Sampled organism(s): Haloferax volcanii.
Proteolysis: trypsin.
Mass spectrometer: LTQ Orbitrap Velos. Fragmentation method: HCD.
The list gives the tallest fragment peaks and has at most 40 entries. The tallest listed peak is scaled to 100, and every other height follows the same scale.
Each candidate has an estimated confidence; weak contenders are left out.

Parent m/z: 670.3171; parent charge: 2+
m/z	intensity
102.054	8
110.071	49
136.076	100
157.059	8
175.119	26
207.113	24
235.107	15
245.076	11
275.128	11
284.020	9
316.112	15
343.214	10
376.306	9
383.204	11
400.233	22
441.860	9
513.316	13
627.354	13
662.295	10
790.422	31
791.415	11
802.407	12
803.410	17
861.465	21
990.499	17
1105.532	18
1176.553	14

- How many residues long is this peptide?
  It contains 12 residues.

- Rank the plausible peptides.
  * YADEAYNIGPAR - very strong

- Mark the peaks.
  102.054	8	E immonium
110.071	49	unknown
136.076	100	Y immonium
157.059	8	unknown
175.119	26	y1
207.113	24	a2
235.107	15	b2
245.076	11	int DE
275.128	11	unknown
284.020	9	unknown
316.112	15	int ADE
343.214	10	y3
376.306	9	unknown
383.204	11	y4-NH3
400.233	22	y4
441.860	9	unknown
513.316	13	y5
627.354	13	y6
662.295	10	unknown
790.422	31	y7
791.415	11	unknown
802.407	12	unknown
803.410	17	unknown
861.465	21	y8
990.499	17	y9
1105.532	18	y10
1176.553	14	y11

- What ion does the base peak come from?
  The ion at m/z 136.076 is Y immonium, corresponding to the immonium ion of tyrosine.